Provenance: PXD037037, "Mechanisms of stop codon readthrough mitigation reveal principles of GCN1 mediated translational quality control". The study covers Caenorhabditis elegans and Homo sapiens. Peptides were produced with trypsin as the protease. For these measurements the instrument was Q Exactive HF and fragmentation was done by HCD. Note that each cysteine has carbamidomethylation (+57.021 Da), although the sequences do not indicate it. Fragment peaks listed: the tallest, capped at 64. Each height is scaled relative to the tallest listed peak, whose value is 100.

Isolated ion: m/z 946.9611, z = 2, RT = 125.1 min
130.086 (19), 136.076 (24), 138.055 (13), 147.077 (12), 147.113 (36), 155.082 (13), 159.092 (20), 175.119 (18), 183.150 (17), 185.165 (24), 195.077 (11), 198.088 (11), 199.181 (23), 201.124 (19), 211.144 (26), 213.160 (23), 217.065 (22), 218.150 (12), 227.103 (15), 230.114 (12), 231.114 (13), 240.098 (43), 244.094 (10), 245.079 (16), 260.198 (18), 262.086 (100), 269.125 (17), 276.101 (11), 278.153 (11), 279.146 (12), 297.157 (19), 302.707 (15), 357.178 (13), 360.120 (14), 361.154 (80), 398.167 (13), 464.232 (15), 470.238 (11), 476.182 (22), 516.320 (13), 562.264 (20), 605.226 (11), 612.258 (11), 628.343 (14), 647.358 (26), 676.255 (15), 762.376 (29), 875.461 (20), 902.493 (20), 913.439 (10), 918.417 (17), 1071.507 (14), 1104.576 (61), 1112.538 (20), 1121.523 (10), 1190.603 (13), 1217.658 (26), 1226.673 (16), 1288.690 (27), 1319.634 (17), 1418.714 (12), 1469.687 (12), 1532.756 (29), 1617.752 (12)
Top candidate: M(ox)NVDEAITQLDMQQLK (0.99)
Bonds covered: 12 of 15
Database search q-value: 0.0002
Taxon: Caenorhabditis elegans
Precursor neutral mass: 1891.908 Da
Ion assignments: 147.11 (y1), 260.20 (y2), 516.32 (y4), 647.36 (y5), 762.38 (y6), 875.46 (y7), 1104.58 (y9), 1217.66 (y10), 1288.69 (y11), 1532.76 (y13), 262.09 (b2), 361.15 (b3), 476.18 (b4), 605.23 (b5), 676.26 (b6), 130.09 (y1-NH3), 198.09 (b2-CH4SO), 297.16 (b3-CH4SO), 612.26 (b6-CH4SO), 230.11 (int. TQ), 245.08 (int. DE), 357.18 (int. QLD)